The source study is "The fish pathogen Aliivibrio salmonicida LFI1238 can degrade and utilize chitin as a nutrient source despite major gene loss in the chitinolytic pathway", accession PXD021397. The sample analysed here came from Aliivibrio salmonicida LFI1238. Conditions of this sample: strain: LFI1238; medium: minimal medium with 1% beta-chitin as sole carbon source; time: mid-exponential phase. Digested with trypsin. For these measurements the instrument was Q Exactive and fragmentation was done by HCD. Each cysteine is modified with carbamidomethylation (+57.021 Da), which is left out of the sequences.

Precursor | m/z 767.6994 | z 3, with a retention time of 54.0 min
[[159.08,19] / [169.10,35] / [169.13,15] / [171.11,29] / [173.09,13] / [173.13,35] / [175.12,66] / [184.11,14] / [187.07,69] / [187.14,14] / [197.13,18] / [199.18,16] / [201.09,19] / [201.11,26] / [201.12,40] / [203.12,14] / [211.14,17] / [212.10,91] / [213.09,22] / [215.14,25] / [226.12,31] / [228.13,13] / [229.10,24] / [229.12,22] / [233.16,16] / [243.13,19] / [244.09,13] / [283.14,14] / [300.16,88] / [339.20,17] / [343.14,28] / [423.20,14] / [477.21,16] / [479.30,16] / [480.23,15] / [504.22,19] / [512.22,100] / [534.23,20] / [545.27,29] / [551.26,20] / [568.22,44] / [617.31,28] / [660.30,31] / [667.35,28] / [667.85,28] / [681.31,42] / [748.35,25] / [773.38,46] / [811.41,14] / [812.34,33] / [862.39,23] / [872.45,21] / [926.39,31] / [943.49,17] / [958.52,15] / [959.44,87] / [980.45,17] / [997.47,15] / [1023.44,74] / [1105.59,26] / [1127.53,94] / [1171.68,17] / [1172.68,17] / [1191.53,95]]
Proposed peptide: GELFGPNGPQLPAPNMLMM[Oxidation]DR (weak); GELFGPNGPQLPAPNMLM[Oxidation]MDR (weak)
Source protein: 3-hydroxydecanoyl-[acyl-carrier-protein] dehydratase (fabA, B6ELS3)
Species: Aliivibrio salmonicida
Neutral mass: 2300.076 Da
Assignments, taking the likeliest candidate:
512.22	y8(2+)
1191.53	y10
1127.53	y10-CH4SO
300.16	b3
959.44	y8-CH4SO
1023.44	y8
187.07	b2
175.12	y1
568.22	y4
681.31	y5
812.34	y6
926.39	y7
617.31	y5-CH4SO
343.14	int. PNM
748.35	y6-CH4SO
862.39	y7-CH4SO
504.22	y4-CH4SO
159.08	a2
980.45	b10-NH3
339.20	int. PQL
480.23	y8-CH4SO(2+)
997.47	b10
283.14	int. GPQ